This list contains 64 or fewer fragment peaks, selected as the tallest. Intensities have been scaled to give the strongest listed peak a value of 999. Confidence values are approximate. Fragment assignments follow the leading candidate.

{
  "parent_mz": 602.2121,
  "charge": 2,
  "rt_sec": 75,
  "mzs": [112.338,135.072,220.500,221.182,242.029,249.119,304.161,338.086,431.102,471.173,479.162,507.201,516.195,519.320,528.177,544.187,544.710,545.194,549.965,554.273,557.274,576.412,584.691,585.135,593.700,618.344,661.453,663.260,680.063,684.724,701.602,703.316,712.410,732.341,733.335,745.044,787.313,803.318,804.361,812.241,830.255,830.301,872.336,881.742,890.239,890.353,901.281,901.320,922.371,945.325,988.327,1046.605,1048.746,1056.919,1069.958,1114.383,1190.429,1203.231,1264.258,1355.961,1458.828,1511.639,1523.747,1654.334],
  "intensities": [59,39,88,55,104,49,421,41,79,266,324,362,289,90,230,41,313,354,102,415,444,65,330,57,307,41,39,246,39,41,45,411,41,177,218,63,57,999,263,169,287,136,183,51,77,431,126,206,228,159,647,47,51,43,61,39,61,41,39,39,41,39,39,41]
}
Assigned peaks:
304.161 → y2
545.194 → y9^2+
593.700 → precursor-NH3^2+
663.260 → y5
803.318 → y7-H3PO4
812.241 → y6-H2O
830.255 → y6
890.353 → y8-H3PO4
901.281 → y7
988.327 → y8
Sequence: NTSAS[Phospho]DEDER
Probability correct: 99%
PTMs: phosphorylation on S5 | Molecular formula: C41H67N14O26P | Monoisotopic mass: 1202.4089 Da | Share of listed intensity explained: 37% | Bond coverage: 6 of 9 | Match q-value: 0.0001 | Protein's organism: Homo sapiens | Neutral mass: 1202.410 Da

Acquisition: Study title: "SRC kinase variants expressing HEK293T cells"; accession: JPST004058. Sample from Homo sapiens. Conditions of this sample: strain: HEK293T; material: cell lysate; extract: TiO2 phosphopeptide enrichment. Proteins were proteolysed with trypsin.